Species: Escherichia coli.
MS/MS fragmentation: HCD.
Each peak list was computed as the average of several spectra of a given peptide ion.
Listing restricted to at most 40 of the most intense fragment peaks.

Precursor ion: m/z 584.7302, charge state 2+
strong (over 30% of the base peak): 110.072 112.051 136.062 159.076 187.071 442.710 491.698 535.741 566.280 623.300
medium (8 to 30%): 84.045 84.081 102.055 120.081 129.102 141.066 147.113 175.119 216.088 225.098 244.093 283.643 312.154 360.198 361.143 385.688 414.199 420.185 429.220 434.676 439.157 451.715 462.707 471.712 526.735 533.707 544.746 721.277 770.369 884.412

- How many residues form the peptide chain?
  It contains 11 residues.

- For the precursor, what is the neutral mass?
  It is 1167.446 Da, since (m/z − 1.00728) × 2 gives that value.

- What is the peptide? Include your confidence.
  GEGGFGHS(ph)GRQ (99%)

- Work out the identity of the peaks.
  precursor-H3PO4^2 = 535.741, imm. H = 110.072, y6-H3PO4 = 623.300, y9-H3PO4^2 = 442.710, a2 = 159.076, b2 = 187.071, y9^2 = 491.698, y5-H3PO4 = 566.280, imm. F = 120.081, y9-H3PO4 = 884.412, y4-H3PO4 = 429.220, y3 = 360.198, y6-H3PO4^2 = 312.154, y6 = 721.277, y8-H3PO4^2 = 414.199, y6^2 = 361.143, y7-H3PO4^2 = 385.688, y7-H3PO4 = 770.369, y5-H3PO4^2 = 283.643, b3 = 244.093, imm. E = 102.055, b10-H3PO4^2 = 462.707, imm. E-H2O = 84.045, y7^2 = 434.676

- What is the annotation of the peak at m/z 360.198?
  Ion y3 is the peak at m/z 360.198: the last 3 residues (GRQ), charge 1+.